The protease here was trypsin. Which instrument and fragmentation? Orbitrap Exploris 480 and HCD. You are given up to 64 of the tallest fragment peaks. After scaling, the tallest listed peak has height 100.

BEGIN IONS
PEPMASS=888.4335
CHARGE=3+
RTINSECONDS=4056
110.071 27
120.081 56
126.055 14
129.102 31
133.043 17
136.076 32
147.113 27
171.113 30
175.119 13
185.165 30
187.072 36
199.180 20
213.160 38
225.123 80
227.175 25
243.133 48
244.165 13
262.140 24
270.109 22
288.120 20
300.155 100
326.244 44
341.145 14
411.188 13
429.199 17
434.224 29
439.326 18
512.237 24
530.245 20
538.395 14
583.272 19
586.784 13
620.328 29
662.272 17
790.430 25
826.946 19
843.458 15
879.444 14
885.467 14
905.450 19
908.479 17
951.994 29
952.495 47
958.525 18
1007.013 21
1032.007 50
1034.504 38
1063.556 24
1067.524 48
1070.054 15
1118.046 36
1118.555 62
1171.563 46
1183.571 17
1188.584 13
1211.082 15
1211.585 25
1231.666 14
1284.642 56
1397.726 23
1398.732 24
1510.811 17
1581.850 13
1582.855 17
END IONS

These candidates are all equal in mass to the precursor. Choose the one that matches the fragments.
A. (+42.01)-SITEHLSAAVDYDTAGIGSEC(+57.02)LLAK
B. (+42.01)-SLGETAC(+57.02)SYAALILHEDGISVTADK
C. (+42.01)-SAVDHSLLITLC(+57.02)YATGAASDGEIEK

B, that is, (+42.01)-SLGETAC(+57.02)SYAALILHEDGISVTADK. The matched b and y ions number 3 for A, 23 for B and 2 for C.

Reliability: almost certain, 99%
Explained peaks: 300.155: b3, 225.123: b2-18, 1118.555: y21^2+i, 1284.642: y12, 1032.007: y19^2, 243.133: b2, 1067.524: y20^2, 952.495: y18^2+i, 1171.563: y11, 1034.504: y10, 187.072: GE internal, 1118.046: y21^2, 136.076: imm. Y, 129.102: y1-18, 171.113: LG internal, 951.994: y18^2, 434.224: y4, 620.328: y6, 110.071: imm. H, 147.113: y1, 1211.585: y23^2+i, 227.175: LI internal, 790.430: y8, 262.140: y2, 512.237: b5-18, 1398.732: y13+i, 1397.726: y13, 270.109: GET-18 internal, 288.120: GET internal, 199.180: LI-28 internal, 530.245: b5, 583.272: b6-18, 905.450: y9, 826.946: y16^2, 133.043: imm. C(cam), 429.199: b4, 1510.811: y14, 1582.855: y15+i, 908.479: y17^2, 1211.082: y23^2, 1581.850: y15, 411.188: b4-18